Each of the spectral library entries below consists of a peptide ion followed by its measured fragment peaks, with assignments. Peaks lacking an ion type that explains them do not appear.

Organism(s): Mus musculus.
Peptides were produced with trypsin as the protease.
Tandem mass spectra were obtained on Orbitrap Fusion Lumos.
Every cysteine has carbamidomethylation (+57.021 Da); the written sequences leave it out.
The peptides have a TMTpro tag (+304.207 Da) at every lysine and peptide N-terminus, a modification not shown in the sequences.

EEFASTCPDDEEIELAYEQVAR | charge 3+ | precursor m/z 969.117
120.080   379 = imm F; 136.075   313 = imm Y; 175.119   501 = y1; 213.086   158 = int(PD)
215.139   113 = int(EI-CO); 229.129   111 = y2-NH3; 240.097   163 = int(EQ-H2O); 243.134   114 = int(EI)
245.076   107 = int(DE); 246.156   169 = y2; 258.108   105 = int(EQ); 259.092   126 = int(EE)
293.113   109 = int(YE); 305.214   300 = tag ion; 328.113   581 = int(PDD); 374.119   101 = int(DEE)
406.261   181 = a1; 421.171   144 = int(YEQ); 434.257   248 = b1; 457.156   285 = int(PDDE)
473.282   295 = y4; 563.299   776 = b2; 586.198   395 = int(PDDEE); 602.324   239 = y5
682.373   247 = a3; 710.367   969 = b3; 753.406   115 = a4; 765.388   778 = y6
781.404   977 = b4; 836.425   901 = y7; 840.444   91 = a5; 850.426   242 = b5-H2O
868.435   424 = b5; 949.508   686 = y8; 951.472   438 = b6-H2O; 1078.550   999 = y9
1101.517   185 = a7; 1111.498   317 = b7-H2O; 1129.514   417 = b7; 1191.635   492 = y10
1320.677   254 = y11; 1776.828   210 = y15
Posterior probability: 99%